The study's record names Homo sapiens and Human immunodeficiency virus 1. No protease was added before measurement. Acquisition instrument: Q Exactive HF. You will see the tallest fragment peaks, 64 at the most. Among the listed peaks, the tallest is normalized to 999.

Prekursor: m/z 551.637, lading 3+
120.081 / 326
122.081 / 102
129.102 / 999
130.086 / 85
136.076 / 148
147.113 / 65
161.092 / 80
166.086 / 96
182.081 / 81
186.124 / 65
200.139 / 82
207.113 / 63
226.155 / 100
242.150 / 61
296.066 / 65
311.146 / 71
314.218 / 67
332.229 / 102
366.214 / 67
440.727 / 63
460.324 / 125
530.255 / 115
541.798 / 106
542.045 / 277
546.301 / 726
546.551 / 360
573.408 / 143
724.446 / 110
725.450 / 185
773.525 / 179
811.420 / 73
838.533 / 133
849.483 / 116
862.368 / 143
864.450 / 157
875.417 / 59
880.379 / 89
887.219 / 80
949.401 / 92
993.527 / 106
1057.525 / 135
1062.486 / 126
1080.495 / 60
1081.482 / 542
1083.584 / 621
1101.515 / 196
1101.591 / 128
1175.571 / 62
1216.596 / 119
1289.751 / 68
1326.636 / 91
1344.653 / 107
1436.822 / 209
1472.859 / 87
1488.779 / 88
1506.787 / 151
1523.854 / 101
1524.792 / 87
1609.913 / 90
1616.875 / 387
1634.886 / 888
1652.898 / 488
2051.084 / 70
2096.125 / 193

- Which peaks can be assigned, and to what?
  129.10 (y1-H2O) | 1652.90 (precursor) | 120.08 (F immonium) | 1436.82 (y13) | 773.53 (y7) | 1506.79 (b14) | 862.37 (b8-H2O) | 573.41 (y5) | 1062.49 (b10-H2O) | 460.32 (y4) | 332.23 (y3) | 1523.85 (y14) | 949.40 (b9-H2O) | 880.38 (b8) | 1488.78 (b14-H2O) | 130.09 (y1-NH3) | 1289.75 (y12) | 314.22 (y3-H2O) | 147.11 (y1) | 1175.57 (b11-H2O) | 1080.50 (b10)

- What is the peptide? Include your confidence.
  ESFTRGSDSLIKGKK (99%)

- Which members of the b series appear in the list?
  b8, b10 and b14.